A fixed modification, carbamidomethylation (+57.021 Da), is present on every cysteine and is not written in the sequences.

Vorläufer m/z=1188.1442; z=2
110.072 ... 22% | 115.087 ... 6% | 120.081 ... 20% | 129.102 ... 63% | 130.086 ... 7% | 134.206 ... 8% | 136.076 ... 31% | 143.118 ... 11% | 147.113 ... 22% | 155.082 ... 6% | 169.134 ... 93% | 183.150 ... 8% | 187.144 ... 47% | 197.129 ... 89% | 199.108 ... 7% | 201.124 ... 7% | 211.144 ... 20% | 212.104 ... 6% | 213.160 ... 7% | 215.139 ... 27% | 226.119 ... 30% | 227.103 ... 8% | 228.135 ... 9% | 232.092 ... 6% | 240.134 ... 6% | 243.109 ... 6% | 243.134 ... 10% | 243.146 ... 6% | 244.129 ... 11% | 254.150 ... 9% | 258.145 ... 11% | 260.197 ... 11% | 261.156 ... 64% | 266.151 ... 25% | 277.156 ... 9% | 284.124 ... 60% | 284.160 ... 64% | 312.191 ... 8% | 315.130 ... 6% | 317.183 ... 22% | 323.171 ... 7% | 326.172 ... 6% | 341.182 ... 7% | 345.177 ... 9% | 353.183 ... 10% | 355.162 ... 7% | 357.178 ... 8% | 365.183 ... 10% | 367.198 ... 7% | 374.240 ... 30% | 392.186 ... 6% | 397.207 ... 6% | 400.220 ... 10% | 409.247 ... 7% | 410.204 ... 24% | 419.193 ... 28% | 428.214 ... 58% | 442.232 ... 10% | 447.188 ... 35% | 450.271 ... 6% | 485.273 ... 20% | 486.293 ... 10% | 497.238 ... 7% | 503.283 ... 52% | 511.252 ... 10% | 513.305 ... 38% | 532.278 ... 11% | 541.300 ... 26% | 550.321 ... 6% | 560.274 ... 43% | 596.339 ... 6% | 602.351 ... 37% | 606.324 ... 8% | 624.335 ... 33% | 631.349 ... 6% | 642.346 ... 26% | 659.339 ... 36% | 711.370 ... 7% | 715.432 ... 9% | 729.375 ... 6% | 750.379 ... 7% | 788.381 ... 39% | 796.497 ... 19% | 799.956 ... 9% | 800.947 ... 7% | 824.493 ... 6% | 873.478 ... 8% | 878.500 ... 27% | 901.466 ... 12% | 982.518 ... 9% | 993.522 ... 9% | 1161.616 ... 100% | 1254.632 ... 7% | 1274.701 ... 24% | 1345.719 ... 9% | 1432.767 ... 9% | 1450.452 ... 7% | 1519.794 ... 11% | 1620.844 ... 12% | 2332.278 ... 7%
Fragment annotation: 147.11 [y1 +K], 261.16 [y2 +N], 374.24 [y3 +I], 503.28 [y4 +E], 602.35 [y5 +V], 715.43 [y6 +L], 878.50 [y7 +Y], 993.52 [y8 +D], 1161.62 [y10 +PA], 1274.70 [y11 +L], 1432.77 [y13 +SA], 1519.79 [y14 +S], 1620.84 [y15 +T], 215.14 [b2 +TI], 312.19 [b3 +P], 642.35 [b7], 129.10 [y1-H2O], 130.09 [y1-NH3], 243.15 [y2-H2O], 244.13 [y2-NH3], 485.27 [y4-H2O], 197.13 [b2-H2O], 624.34 [b7-H2O], 187.14 [a2], 232.09 [int(SSG)], 240.13 [int(SGI-H2O)], 258.15 [int(SGI)], 266.15 [int(PVS-H2O)], 284.12 [int(PAD)], 284.16 [int(PVS)], 345.18 [int(SSGI)], 357.18 [int(EIN)], 397.21 [int(LPAD)], 428.21 [int(PVSSG)], 447.19 [int(PADY)], 541.30 [int(PVSSGI)], 560.27 [int(PADYL)], 659.34 [int(PADYLV)], 136.08 [imm(Y)]
Sequence: TIPVSSGITSSALPADYLVEINK
Confidence: 99%
Mods: none | Error: +4.5 ppm | Intensity explained: 61% | Backbone bonds with an ion: 16 of 22 | Protein: Utrophin (Utrn, E9Q6R7)

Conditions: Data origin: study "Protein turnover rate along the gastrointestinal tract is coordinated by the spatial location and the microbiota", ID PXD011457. Biological source: Mus musculus. Experimental condition: fraction: SAX fraction pH 3. Digestion enzyme: trypsin. Note that fragmentation was by HCD.